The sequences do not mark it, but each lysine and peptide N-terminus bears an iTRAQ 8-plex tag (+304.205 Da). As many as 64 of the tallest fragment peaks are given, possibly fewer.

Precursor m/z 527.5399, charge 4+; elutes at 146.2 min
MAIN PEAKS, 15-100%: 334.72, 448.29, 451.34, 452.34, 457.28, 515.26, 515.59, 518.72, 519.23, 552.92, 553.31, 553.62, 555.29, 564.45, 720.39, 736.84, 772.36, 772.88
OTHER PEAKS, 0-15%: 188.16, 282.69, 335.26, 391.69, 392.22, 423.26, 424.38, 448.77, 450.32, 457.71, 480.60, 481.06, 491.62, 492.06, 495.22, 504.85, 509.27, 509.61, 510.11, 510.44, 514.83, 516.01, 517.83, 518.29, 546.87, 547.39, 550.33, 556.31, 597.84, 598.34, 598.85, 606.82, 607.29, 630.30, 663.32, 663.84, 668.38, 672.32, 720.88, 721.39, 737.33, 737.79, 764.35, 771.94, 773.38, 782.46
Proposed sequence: SYLNMDAIMEAIK
Confidence: very high, 99%
Elemental formula: C79[13C]14H155N21[15N]2O27S2; Precursor error: -0.5 ppm; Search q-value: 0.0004; Protein match: Propionyl-CoA carboxylase alpha chain, mitochondrial (PCCA, P05165); Position in protein: 120-132
Annotation:
  282.69 y2²⁺
  392.22 b1
  451.34 y1
  452.34 y1 isotope
  504.85 y6²⁺
  514.83 b6²⁺
  547.39 y2-NH3
  550.33 b7²⁺
  555.29 b2
  556.31 b2 isotope
  564.45 y2
  597.84 y8²⁺ or b8-H2O²⁺
  606.82 b8²⁺
  663.32 y9²⁺ or b9-H2O²⁺
  668.38 b3
  672.32 b9²⁺
  720.39 y10²⁺
  736.84 b10²⁺
  772.36 b11²⁺
  782.46 b4

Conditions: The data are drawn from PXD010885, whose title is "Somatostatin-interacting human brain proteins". Derived from Homo sapiens. Sample conditions: material: brain frontal lobe extract; clinical group: non-dementia postmortem; extract: streptavidin affinity capture eluate with biotinylated somatostatin peptide baits; mixed baits: SST28, SST14, SST14Δ7–10 control. The digesting enzyme was trypsin. Note that the data were acquired on Orbitrap Fusion ETD with CID fragmentation. Fragment masses are of low resolution, good to about 0.5 m/z.